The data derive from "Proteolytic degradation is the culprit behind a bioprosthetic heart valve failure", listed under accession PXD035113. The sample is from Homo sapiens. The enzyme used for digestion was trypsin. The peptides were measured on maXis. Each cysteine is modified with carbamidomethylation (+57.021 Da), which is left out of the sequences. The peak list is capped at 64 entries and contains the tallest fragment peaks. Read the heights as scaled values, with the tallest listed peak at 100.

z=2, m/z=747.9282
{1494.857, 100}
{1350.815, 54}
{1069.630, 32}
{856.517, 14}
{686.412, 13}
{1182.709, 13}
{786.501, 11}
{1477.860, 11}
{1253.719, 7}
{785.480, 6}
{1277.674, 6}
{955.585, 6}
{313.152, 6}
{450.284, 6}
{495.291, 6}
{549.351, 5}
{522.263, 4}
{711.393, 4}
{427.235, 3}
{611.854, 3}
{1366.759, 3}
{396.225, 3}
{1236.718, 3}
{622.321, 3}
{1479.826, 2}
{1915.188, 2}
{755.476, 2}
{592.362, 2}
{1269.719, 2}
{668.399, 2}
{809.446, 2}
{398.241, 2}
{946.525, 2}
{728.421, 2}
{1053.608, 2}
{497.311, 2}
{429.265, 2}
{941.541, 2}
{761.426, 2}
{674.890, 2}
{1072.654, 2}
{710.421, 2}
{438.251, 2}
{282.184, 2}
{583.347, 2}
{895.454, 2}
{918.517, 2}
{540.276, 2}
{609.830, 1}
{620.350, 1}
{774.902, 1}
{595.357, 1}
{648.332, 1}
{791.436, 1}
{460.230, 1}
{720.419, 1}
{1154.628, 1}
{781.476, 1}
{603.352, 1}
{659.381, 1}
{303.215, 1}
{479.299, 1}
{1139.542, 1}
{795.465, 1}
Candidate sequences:
1. GSPAINVAVHVFRK (confidence 0.99)
Modifications: none; Formula: C68H111N21O17; Calculated monoisotopic mass: 1493.8467 Da; Precursor error: -3.2 ppm; Intensity explained: 74%; Bond coverage: 10 of 13; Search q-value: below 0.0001; Protein match: Transthyretin (TTR, P02766); Position in protein: 42-55; Measured neutral mass: 1493.842 Da
Peak identities:
* 282.18 = PAI internal
* 303.22 = y2
* 313.15 = b4
* 396.23 = PAIN internal
* 398.24 = AINV internal
* 450.28 = y3
* 495.29 = PAINV internal
* 522.26 = b6-H2O
* 540.28 = b6
* 549.35 = y4
* 583.35 = y10-NH3(2+)
* 622.32 = b7-NH3
* 686.41 = y5
* 710.42 = y13-H2O(2+)
* 785.48 = y6
* 791.44 = b9-H2O
* 809.45 = b9
* 856.52 = y7
* 918.52 = a10
* 946.53 = b10
* 955.59 = y8
* 1069.63 = y9
* 1182.71 = y10
* 1236.72 = y11-NH3
* 1350.82 = y12
* 1494.86 = prec